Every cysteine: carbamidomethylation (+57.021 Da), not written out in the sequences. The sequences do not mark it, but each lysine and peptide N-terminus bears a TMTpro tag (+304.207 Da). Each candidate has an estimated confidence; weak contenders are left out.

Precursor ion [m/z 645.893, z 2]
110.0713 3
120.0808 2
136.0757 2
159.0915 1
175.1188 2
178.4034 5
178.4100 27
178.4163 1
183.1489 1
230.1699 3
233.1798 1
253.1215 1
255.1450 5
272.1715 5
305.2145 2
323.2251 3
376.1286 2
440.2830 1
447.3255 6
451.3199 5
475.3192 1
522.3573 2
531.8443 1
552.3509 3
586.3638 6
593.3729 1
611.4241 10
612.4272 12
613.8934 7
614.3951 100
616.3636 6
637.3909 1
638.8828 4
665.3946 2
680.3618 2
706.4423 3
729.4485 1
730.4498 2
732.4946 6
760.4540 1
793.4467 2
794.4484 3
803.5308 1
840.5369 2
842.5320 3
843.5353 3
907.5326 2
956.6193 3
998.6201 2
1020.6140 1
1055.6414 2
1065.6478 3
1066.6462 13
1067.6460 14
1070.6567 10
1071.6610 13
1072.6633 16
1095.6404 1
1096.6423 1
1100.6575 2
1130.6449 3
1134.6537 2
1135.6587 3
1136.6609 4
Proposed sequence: M(ox)IDLIIPR (confidence 0.90)
Formula: C52[13C]7H104N12[15N]2O15S
Calculated mass: 1289.7702 Da
Share of listed intensity explained: 13%
Cleavages seen: 4 of 7
Taxon: Homo sapiens
Assigned peaks:
175.1188  y1
255.1450  y2-NH3
272.1715  y2
305.2145  tag ion
611.4241  y5
613.8934  precursor-CH4SO^2
616.3636  b3-CH4SO
680.3618  b3
729.4485  b4-CH4SO
793.4467  b4
842.5320  b5-CH4SO

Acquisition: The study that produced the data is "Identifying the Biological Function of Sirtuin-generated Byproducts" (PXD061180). The sample originates from Homo sapiens. Sample conditions: strain: HCT116; material: cell lysate; extract: soluble fraction after 48-58 °C heat gradient; multiplexed treatments: water control, O-acetyl-ADP-ribose, ADP-ribose, nicotinamide, NAD, AMP (1 mM each). Enzymatic digestion was performed using trypsin. For these measurements the instrument was Orbitrap Fusion Lumos and fragmentation was done by HCD.